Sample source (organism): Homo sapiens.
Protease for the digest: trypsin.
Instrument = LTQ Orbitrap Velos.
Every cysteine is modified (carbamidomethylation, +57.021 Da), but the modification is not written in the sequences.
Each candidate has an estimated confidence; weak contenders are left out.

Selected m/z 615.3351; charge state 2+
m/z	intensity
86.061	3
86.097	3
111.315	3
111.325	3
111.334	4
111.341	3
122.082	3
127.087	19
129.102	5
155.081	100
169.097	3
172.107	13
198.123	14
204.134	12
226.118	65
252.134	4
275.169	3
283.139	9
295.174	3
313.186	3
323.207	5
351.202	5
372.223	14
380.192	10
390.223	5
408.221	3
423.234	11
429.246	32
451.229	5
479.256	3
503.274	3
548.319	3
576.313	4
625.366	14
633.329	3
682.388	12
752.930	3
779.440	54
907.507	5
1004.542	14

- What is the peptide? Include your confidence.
  1. PGAPGAPGPVGPAGK: 99%

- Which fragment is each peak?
  b2	155.081
b3	226.118
y9	779.440
y5	429.246
a2	127.087
y7	625.366
y12	1004.542
a3	198.123
y4	372.223
y2	204.134
y8	682.388
a6	423.234
b5	380.192
int. GAPG	283.139
y11	907.507
int. PGPV	351.202
y9^2+	390.223
b6	451.229
y1-18	129.102
int. PGP	252.134
int. AP	169.097
int. PGPVG	408.221
y3	275.169
y7^2+	313.186